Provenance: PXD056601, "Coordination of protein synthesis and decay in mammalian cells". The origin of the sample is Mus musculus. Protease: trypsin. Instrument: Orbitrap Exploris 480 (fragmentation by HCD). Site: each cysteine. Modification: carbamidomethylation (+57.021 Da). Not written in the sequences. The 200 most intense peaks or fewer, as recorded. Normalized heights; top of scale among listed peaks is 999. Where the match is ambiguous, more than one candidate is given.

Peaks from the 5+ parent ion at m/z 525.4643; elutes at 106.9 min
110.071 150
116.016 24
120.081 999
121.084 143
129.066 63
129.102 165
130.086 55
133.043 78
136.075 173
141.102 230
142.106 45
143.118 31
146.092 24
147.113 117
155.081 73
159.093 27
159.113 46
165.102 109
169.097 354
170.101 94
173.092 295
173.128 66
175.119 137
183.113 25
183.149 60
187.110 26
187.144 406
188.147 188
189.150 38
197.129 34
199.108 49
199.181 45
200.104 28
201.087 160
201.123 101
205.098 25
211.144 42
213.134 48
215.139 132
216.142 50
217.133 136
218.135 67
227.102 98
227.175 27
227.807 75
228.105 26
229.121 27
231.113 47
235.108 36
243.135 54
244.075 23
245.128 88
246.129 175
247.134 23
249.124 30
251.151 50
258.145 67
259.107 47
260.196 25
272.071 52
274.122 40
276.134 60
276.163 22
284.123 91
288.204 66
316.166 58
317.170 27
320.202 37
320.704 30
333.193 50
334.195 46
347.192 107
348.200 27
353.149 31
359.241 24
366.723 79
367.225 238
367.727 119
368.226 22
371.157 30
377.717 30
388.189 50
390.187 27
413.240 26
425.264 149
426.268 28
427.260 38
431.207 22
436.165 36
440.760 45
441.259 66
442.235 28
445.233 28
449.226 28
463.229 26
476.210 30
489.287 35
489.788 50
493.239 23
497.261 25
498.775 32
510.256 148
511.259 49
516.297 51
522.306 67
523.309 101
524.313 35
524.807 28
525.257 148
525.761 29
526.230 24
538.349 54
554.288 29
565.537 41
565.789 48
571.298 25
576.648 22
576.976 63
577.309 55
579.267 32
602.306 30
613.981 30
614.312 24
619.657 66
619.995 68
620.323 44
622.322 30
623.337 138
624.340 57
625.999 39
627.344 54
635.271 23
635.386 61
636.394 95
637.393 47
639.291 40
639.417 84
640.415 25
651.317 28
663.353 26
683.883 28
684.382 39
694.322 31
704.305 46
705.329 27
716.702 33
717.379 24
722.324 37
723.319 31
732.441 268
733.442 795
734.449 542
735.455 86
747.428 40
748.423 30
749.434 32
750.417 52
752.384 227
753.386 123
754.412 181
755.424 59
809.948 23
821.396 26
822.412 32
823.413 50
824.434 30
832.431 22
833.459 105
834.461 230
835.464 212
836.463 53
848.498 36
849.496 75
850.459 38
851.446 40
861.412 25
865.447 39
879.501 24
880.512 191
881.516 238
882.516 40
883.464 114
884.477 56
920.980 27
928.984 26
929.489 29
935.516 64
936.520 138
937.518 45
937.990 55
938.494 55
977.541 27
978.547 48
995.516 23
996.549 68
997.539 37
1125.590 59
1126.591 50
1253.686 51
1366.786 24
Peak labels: 175.119 -> y1, 288.204 -> y2, 425.264 -> y3, 213.134 -> y3++, 538.349 -> y4, 320.202 -> y5++, 377.717 -> y6++, 883.464 -> y7, 442.235 -> y7++, 996.549 -> y8, 498.775 -> y8++, 1125.590 -> y9, 1253.686 -> y10, 627.344 -> y10++, 683.883 -> y11++, 937.990 -> y15++, 663.353 -> y16+++, 716.702 -> y17+++, 511.259 -> y20^5, 201.087 -> b2, 476.210 -> b4, 865.447 -> y7-H2O, 978.547 -> y8-H2O, 554.288 -> y9-H2O++, 928.984 -> y15-H2O++, 173.092 -> a2, 436.165 -> int FQC, 110.071 -> H immonium, 120.081 -> F immonium, 133.043 -> C(cam) immonium, 121.084 -> F immonium iso1, 320.704 -> y5++ iso1, 426.268 -> y3 iso1, 684.382 -> y11++ iso1, 929.489 -> y15-H2O++ iso1, 938.494 -> y15++ iso1, 1126.591 -> y9 iso1
First choice: AEFQCLEQNHLKELEDTLHIR
Confidence: confident
PTMs: only the fixed ones
Monoisotopic mass: 2622.2860 Da
Intensity explained: 22%
Bonds covered: 16 of 20
Species: Mus musculus
Observed mass: 2622.285 Da
Order not shown by the fragments: F3-Q4, E7-H10
Probably co-isolated: APFPLYALR (2+, m/z 524.30): 169.097 -> b2, 316.166 -> b3, 359.241 -> y3, 522.306 -> y4, 635.386 -> y5, 732.441 -> y6